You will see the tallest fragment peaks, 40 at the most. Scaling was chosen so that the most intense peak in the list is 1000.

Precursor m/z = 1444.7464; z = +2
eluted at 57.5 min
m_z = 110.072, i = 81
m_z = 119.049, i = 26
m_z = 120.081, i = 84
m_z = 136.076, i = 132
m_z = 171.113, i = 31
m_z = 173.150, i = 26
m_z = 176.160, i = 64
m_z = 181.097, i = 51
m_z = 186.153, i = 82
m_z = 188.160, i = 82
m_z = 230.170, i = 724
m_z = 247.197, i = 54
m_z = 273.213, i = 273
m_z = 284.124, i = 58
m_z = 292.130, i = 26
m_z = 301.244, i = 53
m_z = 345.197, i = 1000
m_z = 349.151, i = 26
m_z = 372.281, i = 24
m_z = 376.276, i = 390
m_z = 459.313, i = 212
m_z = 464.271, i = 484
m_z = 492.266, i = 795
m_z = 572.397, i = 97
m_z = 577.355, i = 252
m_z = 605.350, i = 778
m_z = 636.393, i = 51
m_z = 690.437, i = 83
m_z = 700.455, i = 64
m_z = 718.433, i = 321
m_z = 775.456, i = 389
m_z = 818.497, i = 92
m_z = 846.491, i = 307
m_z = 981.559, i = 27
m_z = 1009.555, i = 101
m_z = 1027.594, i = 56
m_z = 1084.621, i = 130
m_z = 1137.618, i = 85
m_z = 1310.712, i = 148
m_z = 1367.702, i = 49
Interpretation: (tmt)-DFLLGAYQTEFPEGPTEQLM(ox)K(tmt)
How sure: very strong
Mods: a TMT 6/10/11-plex tag on the N-terminus, oxidation on M20 and a TMT 6/10/11-plex tag on K21; Chemical formula: C126[13C]8H204N26[15N]2O40S; Calculated monoisotopic mass: 2887.4719 Da; Matched intensity: 89%; Bonds covered: 11 of 20; Protein match: Bifunctional epoxide hydrolase 2 (Ephx2, P34914); Position in protein: 35-55; Species: Mus musculus; Measured neutral mass: 2887.478 Da
Ions assigned:
376.28 → y1
636.39 → y3
345.20 → b1
492.27 → b2
605.35 → b3
718.43 → b4
775.46 → b5
846.49 → b6
1009.56 → b7
1137.62 → b8
1367.70 → b10
459.31 → y2-64
572.40 → y3-64
700.46 → y4-64
1027.59 → y7-64
1084.62 → y8-64
1310.71 → y10-64
464.27 → a2
577.36 → a3
690.44 → a4
818.50 → a6
981.56 → a7
171.11 → LG internal
284.12 → PEG internal
292.13 → YQ internal
120.08 → Imm-F
136.08 → Imm-Y
230.17 → cleaved tag

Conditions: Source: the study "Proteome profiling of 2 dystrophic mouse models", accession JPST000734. Organism: Mus musculus. Sample details: strain: C57BL/6 background; material: tibialis anterior muscle; health: mixed: healthy and Duchenne muscular dystrophy models; time: 80 weeks of age; multiplexed genotypes: wild type, mdx, mdx52 (3 mice each); fraction: IEF fraction 17. Digestion: trypsin. Spectra from Q Exactive, fragmentation method HCD.